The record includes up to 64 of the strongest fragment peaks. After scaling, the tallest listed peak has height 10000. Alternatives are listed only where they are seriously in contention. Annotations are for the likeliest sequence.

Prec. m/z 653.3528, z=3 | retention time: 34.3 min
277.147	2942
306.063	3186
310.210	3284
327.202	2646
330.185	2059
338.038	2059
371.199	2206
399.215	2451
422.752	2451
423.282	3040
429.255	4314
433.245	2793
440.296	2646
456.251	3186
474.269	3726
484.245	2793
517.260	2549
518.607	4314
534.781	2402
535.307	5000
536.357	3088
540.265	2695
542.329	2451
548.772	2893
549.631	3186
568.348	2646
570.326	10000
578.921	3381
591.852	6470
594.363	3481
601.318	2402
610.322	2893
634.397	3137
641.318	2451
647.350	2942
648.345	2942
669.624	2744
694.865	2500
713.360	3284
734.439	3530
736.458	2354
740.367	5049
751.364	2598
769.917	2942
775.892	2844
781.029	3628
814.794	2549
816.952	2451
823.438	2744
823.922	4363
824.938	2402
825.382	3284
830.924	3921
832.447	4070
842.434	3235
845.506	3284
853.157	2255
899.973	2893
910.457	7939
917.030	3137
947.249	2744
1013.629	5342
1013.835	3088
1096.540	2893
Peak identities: 734.44 = y6 | 694.87 = y11++ | 570.33 = b6 | 910.46 = b9 +PEN | 1096.54 = b10 +W | 548.77 = b10++ | 775.89 = b14++ | 832.45 = b15++ +I | 422.75 = y7-H2O++ | 540.27 = b10-NH3++ | 823.44 = b15-H2O++ | 823.92 = b15-NH3++ | 542.33 = a6 | 647.35 = p-H2O+++ | 327.20 = internal TPK
Suggested sequence: AGLKEAPENWQTPKIYL (prob. 90%)
Precursor error: +2.9 ppm; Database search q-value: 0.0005; Source protein: Small ribosomal subunit protein mS38 (Aurkaip1, Q9DCJ7); Location: 181-197; Taxon: Mus musculus; Measured neutral mass: 1957.037 Da; Residues the ladder does not order: A1-A6, P7-N9, T12-K14, Y16-L17

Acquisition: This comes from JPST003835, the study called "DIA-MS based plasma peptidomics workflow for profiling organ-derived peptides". Sample source (organism): Mus musculus. Conditions of this sample: material: kidney; extract: endogenous peptide extract. The samples were not digested with a protease. Spectra were acquired on timsTOF HT.